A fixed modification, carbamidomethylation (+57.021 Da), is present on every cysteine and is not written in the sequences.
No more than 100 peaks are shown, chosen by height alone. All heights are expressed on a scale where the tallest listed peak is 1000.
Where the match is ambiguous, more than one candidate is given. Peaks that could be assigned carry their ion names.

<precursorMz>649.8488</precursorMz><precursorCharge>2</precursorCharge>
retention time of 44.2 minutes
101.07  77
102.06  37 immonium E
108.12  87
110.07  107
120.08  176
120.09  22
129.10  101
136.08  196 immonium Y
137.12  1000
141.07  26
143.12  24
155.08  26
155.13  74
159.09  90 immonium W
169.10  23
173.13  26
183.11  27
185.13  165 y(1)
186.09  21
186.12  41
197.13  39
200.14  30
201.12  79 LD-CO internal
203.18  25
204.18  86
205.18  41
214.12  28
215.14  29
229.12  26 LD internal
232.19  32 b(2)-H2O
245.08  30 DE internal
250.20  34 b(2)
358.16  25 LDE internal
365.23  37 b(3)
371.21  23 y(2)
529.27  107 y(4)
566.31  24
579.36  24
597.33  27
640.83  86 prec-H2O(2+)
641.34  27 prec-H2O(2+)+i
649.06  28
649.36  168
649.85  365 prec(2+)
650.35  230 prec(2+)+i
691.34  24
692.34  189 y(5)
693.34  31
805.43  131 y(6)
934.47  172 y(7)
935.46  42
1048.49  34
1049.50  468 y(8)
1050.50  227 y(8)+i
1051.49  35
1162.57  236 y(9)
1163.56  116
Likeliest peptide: K[Label:13C(6)15N(2)]LDELYGTWR[Label:13C(6)15N(4)]
How sure: 99%
Precursor mass error: +3.5 ppm | Matched intensity: 53% | Source protein: Large ribosomal subunit protein uL4 (RPL4, P36578) | Residues: 259-268 | Precursor neutral mass: 1297.683 Da | Order not fixed by the main ion series: G7-T8

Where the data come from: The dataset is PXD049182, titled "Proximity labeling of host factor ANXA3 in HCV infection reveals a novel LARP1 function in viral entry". Recorded for this sample: organism: Homo sapiens; hepatitis C virus; strain: Huh7.5; material: cell lysate streptavidin pull-down; extract: biotinylated proteins, streptavidin enrichment, in-gel trypsin digest. Protein digestion was performed with trypsin. Which instrument and fragmentation? Q Exactive and HCD.